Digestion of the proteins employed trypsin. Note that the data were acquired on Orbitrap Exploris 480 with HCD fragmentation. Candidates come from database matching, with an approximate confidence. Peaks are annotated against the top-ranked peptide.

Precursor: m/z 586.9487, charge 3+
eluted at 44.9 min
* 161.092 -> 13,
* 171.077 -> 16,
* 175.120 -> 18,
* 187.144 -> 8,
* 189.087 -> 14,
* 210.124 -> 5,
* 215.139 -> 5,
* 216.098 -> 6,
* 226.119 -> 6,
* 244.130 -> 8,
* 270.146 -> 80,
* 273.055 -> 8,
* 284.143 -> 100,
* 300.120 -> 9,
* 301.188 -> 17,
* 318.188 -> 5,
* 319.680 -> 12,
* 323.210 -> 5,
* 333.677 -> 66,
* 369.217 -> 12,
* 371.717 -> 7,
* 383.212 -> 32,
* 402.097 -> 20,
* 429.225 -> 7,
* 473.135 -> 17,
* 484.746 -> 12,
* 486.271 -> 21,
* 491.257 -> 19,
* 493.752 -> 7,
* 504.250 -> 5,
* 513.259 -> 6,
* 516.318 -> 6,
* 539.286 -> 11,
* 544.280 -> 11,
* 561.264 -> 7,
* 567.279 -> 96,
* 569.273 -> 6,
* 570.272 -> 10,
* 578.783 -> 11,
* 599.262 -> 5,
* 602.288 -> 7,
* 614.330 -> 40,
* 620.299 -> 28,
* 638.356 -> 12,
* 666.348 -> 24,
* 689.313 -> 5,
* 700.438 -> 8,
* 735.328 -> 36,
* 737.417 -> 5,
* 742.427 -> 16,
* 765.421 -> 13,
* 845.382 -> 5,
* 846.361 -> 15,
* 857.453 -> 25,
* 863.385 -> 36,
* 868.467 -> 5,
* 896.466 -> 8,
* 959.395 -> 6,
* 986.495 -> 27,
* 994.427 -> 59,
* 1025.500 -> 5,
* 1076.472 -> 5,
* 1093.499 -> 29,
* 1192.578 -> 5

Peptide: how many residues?
It contains 14 residues.

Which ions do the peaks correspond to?
284.143 b4++ | 567.279 b4+ | 333.677 b5++ | 994.427 y8+ | 863.385 y7+ | 735.328 y6+ | 383.212 b6++ | 1093.499 y9+ | 620.299 y5+ | 666.348 b5+ | 491.257 y4+ | 175.120 y1+ | 171.077 internal ST-H2O | 846.361 y7-NH3+ | 189.087 internal ST | 161.092 internal ST-CO | 765.421 b6+ | 638.356 a5+ | 539.286 a4+ | 570.272 b9++ | 896.466 b7+ | 602.288 y5-H2O+ | 737.417 a6+ | 1076.472 y9-NH3+ | 845.382 y7-H2O+ | 868.467 a7+ | 504.250 b8-NH3++

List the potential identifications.
RSWHVVMQDESTQR, 99%